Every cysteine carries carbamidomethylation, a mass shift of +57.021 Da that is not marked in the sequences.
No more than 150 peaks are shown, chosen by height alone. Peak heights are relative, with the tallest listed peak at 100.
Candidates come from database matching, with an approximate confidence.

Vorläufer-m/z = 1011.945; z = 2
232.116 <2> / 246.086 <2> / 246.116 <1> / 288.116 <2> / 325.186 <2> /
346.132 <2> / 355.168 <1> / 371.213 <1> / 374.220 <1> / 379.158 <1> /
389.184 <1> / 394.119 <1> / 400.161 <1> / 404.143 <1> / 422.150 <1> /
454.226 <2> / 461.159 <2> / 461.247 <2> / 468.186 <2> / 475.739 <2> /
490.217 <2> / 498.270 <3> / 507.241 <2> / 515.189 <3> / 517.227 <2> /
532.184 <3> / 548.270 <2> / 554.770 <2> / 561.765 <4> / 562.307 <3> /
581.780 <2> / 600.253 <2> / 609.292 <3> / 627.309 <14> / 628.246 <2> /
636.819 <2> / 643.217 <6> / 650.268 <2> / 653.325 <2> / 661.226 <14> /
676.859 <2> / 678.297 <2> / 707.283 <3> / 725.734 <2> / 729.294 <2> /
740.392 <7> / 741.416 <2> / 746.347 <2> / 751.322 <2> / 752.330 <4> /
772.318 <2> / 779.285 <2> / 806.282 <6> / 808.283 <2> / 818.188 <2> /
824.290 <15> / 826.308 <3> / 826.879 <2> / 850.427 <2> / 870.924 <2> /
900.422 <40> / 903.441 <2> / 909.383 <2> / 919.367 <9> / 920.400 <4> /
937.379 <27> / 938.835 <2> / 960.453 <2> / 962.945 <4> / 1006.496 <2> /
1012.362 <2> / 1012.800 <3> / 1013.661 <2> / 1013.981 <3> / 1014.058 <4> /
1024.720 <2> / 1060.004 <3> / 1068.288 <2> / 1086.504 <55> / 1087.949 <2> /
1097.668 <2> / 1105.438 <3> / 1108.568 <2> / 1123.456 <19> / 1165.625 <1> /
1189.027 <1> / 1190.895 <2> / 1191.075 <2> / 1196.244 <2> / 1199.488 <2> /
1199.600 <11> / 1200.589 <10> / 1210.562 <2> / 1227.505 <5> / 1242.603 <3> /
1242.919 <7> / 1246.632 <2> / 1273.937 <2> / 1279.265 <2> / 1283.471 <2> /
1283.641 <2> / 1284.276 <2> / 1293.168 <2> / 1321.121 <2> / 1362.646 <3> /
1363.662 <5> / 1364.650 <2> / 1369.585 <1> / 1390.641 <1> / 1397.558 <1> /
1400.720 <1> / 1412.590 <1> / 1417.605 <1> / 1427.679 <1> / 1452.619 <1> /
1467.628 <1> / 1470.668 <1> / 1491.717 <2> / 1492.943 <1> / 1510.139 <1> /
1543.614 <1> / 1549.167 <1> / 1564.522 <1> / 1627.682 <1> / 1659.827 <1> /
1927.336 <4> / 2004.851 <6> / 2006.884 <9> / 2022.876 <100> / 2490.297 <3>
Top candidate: GETDEEYLWCIEQTLH - firm, 99%
Modifications: only the fixed ones
Explained intensity: 60%
Bonds covered: 9 of 15
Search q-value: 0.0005
Ion assignments: 2022.876 [precursor] | 1086.504 [y8] | 900.422 [y7] | 937.379 [b8] | 1123.456 [b9] | 824.290 [b7] | 627.309 [y5] | 661.226 [b6] | 1199.600 [y9] | 919.367 [b8-H2O] | 740.392 [y6] | 806.282 [b7-H2O] | 643.217 [b6-H2O] | 1105.438 [b9-H2O] | 498.270 [y4] | 1362.646 [y10] | 532.184 [b5] | 609.292 [y5-H2O] | 1491.717 [y11] | 909.383 [a8] | 1283.471 [b10] | 288.116 [b3] | 746.347 [y11++]

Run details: The origin of the sample is Mus musculus. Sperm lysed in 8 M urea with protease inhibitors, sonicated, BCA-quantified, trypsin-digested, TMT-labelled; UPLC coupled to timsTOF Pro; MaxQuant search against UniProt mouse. The proteins underwent trypsin digestion. The instrument used was timsTOF Pro. These are deconvoluted peaks, so an ion of higher charge, the precursor included, can appear at its 1+ m/z.